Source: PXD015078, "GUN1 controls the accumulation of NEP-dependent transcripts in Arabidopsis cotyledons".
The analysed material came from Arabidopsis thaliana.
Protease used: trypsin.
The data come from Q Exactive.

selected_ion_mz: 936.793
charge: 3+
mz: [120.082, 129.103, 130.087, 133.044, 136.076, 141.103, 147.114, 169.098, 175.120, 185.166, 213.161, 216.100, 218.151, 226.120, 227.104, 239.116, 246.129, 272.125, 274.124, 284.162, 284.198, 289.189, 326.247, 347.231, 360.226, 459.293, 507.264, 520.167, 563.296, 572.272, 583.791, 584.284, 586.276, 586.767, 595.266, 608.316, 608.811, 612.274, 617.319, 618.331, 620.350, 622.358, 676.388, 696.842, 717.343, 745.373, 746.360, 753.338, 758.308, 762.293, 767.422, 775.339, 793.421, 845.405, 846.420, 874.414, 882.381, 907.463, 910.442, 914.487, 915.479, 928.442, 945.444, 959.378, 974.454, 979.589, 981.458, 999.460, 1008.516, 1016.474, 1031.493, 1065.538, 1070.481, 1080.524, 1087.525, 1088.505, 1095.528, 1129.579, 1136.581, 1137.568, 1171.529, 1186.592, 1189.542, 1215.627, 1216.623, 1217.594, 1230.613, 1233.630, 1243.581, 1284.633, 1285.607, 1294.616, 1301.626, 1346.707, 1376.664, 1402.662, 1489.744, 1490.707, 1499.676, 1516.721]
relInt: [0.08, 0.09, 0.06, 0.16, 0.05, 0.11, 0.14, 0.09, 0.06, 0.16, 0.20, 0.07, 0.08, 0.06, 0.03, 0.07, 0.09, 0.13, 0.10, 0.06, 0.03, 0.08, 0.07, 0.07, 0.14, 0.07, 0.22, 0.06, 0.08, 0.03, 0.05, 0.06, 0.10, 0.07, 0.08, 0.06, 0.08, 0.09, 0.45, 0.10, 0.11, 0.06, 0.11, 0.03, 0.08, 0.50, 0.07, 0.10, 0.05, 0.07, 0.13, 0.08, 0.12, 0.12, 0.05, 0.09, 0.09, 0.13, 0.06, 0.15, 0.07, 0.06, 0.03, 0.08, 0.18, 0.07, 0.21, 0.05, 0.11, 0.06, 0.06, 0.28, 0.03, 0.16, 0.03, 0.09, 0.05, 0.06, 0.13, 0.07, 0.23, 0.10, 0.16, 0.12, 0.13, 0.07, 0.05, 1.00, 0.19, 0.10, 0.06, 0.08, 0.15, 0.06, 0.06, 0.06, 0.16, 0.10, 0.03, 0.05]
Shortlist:
- LVIC[Carbamidomethyl]C[Carbamidomethyl]AQEGGTLC[Carbamidomethyl]LPAGTNGNYVAAAK, 0.99
Share of listed intensity explained: 51%
Cleavages seen: 20 of 26
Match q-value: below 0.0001
Observed mass: 2807.357 Da
Order not fixed by the main ion series: L1-V2, C4-A6, L12-C13, G20-N21
Peak assignments: y1 = 147.114 | y2 = 218.151 | y3 = 289.189 | y4 = 360.226 | y5 = 459.293 | y6 = 622.358 | y8 = 793.421 | y9 = 907.463 | y10 = 1008.516 | y11 = 1065.538 | y12 = 1136.581 | y13 = 1233.630 | y13^2 = 617.319 | y14 = 1346.707 | b2 = 213.161 | b3 = 326.247 | b6 = 717.343 | b7 = 845.405 | b8 = 974.454 | b10 = 1088.505 | b11 = 1189.542 | y1-H2O = 129.103 | y1-NH3 = 130.087 | y13-H2O = 1215.627 | y13-H2O^2 = 608.316 | y13-NH3^2 = 608.811 | b10-H2O = 1070.481 | b11-H2O = 1171.529 | b12-NH3 = 1285.607 | a2 = 185.166 | int PA-CO = 141.103 | int PA = 169.098 | int TN = 216.100 | int PAG = 226.120 | int IC[Carbamidomethyl]-CO = 246.129 | int IC[Carbamidomethyl] = 274.124 | int C[Carbamidomethyl]C[Carbamidomethyl]AQ = 520.167 | immonium C(cam) = 133.044 | immonium Y = 136.076 | y13-H2O M+1 = 1216.623